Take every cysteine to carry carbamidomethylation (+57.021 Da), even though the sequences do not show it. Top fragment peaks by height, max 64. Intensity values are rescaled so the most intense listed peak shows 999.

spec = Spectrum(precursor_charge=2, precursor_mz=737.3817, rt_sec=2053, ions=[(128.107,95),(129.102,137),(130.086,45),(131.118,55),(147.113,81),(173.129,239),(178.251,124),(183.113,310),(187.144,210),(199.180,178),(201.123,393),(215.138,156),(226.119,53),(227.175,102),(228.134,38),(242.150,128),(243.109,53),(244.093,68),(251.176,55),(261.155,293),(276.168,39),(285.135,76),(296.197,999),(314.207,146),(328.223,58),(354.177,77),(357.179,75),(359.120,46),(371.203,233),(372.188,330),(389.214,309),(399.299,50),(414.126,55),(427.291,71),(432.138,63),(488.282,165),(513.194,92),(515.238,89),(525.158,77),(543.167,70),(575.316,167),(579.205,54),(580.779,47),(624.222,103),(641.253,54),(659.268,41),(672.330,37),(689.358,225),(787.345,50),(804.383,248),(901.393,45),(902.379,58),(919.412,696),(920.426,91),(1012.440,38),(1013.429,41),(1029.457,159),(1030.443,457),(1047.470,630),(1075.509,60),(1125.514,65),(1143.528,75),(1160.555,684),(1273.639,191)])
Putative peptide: VTILQDDNSVQNK (confidence 0.99)
Modified residues: none; Chemical formula: C61H104N18O24; Calculated mass: 1472.7471 Da; Share of listed intensity explained: 86%; Bonds covered: 11 of 12; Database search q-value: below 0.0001; Protein: Uncharacterized protein (Maut_01911, A0A1D7XBR1); Residues: 78-90; Protein's organism: Neomoorella thermoacetica; Measured neutral mass: 1472.749 Da; Residues whose order the peaks leave open: V1-T2
Ion assignments: 129.102 = y1-H2O, 130.086 = y1-NH3, 147.113 = y1, 173.129 = a2, 183.113 = b2-H2O, 187.144 = internal TI-CO, 199.180 = internal IL-CO, 201.123 = b2, 215.138 = internal TI, 227.175 = internal IL, 228.134 = internal VQ, 242.150 = internal LQ, 243.109 = internal QN, 244.093 = internal QD, 261.155 = y2, 296.197 = b3-H2O, 314.207 = b3, 328.223 = internal TIL, 357.179 = internal LQD, 359.120 = internal QDD, 371.203 = y3-H2O, 372.188 = y3-NH3, 389.214 = y3, 399.299 = a4, 427.291 = b4, 432.138 = internal DDNS, 488.282 = y4, 515.238 = y9-H2O++, 575.316 = y5, 580.779 = y10++, 672.330 = y6-NH3, 689.358 = y6, 804.383 = y7, 901.393 = y8-H2O, 902.379 = y8-NH3, 919.412 = y8, 1029.457 = y9-H2O, 1030.443 = y9-NH3, 1047.470 = y9, 1143.528 = y10-NH3, 1160.555 = y10, 1273.639 = y11

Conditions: This sample is of Moorella thermoacetica ATCC 39073 origin. Recorded for this sample: strain: ATCC 39073. Proteins were digested with trypsin. The mass spectrometer used was Orbitrap Fusion Lumos, with HCD as the fragmentation method.